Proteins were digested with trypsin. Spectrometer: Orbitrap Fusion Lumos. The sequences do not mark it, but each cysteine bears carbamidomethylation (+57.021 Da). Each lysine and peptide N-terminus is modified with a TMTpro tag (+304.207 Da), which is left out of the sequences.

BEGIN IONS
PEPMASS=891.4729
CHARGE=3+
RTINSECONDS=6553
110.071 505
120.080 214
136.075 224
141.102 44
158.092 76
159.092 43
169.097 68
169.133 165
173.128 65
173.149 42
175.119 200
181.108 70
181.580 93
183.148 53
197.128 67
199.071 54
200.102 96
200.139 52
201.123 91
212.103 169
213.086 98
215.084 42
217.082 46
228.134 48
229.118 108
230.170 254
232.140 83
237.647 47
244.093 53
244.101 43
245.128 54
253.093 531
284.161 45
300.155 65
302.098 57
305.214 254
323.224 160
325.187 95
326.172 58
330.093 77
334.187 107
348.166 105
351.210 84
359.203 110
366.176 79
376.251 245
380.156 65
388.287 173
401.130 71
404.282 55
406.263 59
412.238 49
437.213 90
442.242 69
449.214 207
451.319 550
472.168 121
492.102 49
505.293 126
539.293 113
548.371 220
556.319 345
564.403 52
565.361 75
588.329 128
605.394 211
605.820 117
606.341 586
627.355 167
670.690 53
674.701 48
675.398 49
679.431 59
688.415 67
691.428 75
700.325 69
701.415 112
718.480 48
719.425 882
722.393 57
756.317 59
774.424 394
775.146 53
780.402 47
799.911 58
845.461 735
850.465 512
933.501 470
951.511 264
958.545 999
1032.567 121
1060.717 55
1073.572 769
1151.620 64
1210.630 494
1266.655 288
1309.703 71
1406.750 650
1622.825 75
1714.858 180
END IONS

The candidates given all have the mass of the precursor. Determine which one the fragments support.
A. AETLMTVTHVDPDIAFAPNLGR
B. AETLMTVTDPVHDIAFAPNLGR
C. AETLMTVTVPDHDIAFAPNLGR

B = AETLMTVTDPVHDIAFAPNLGR.

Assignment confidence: secure, 99%
Ion assignments: 110.07: immonium H, 120.08: immonium F, 141.10: internal AP-CO, 158.09: y1-NH3, 169.10: internal AP, 169.13: internal PV-CO, 173.13: internal TV-CO, 175.12: y1, 197.13: internal PV, 199.07: internal TD-H2O, 200.14: internal NL-CO, 201.12: internal TV, 212.10: internal PN, 213.09: internal DP, 217.08: internal TD, 228.13: internal NL, 229.12: internal DI, 232.14: y2, 253.09: internal HD, 300.16: internal DIA, 305.21: whole tag, 325.19: internal PNL, 334.19: internal PVH, 366.18: internal HDI, 376.25: b1, 437.21: internal HDIA, 442.24: y4-NH3, 449.21: internal DPVH, 505.29: b2, 539.29: y5-NH3, 556.32: y5, 588.33: b3-H2O, 605.82: y11(2+), 606.34: b3, 627.36: y6, 691.43: a4, 701.42: b4-H2O, 719.43: b4, 774.42: y7, 845.46: y8, 850.47: b5, 933.50: b6-H2O, 951.51: b6, 958.55: y9, 1032.57: b7-H2O, 1073.57: y10, 1151.62: b8, 1210.63: y11, 1266.66: b9, 1309.70: y12, 1406.75: y13, 1622.83: y15, 1714.86: b13